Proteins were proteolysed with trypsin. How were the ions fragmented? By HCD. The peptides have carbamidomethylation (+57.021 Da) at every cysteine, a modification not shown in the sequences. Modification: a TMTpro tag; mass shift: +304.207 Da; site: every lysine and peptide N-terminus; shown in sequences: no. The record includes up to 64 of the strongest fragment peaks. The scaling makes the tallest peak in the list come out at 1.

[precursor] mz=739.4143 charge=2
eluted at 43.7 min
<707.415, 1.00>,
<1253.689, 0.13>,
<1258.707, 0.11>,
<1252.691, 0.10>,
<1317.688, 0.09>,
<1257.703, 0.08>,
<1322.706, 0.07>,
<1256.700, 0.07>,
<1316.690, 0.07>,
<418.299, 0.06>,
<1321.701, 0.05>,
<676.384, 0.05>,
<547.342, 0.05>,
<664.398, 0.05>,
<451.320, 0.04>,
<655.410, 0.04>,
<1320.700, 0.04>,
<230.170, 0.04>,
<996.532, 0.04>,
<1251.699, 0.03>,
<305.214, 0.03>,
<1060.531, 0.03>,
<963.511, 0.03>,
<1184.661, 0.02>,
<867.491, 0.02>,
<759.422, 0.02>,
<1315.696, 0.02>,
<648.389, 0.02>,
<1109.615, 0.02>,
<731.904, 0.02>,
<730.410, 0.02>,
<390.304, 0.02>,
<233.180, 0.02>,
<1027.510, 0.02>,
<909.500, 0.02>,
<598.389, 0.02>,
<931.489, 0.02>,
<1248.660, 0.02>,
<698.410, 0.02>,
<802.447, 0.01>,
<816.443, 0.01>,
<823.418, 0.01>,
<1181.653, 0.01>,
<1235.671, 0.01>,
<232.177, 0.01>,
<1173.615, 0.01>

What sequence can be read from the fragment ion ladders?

Given a precursor m/z of 739.4143 and a charge of 2+, the neutral mass equals 1476.814 Da.

y series, read from the C-terminus, beginning at water plus a proton (19.018):
y1 451.320: +432.302 = K(+304.21)
y2 598.389: +147.069 = F
y3 655.410: +57.021 = G
y4 802.447: +147.037 = M(+15.99)
y5 931.489: +129.042 = E
y6 1060.531: +129.042 = E
Gap from the last y ion to MH+: 417.29 = L/I with the terminal +304.21

For the b series, read from the N-terminus and start from a proton (1.007):
b1 418.299: +417.292 = L/I with the terminal +304.21
b2 547.342: +129.043 = E
b3 676.384: +129.042 = E
b4 823.418: +147.034 = M(+15.99)
b6 1027.510: +204.092 = a gap that could be F + G
Delta (MH+ - H2O - last b): 432.30 = K(+304.21)

Matched peptide: LEEM[Oxidation]GFK. Calculated mass: 1476.814 Da. The steps do not tell L from I, so the letters chosen there are not shown by the ladders.

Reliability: 0.95
Matched peaks:
ion	m/z
precursor-CH4SO²⁺	707.42
b1	418.30
b3	676.38
b2	547.34
y1	451.32
y3	655.41
y6-CH4SO	996.53
cleaved tag	305.21
y6	1060.53
b6-CH4SO	963.51
y5-CH4SO	867.49
b4-CH4SO	759.42
a3	648.39
precursor-H2O²⁺	730.41
a1	390.30
b6	1027.51
y2	598.39
y5	931.49
y4	802.45
b5-CH4SO	816.44
b4	823.42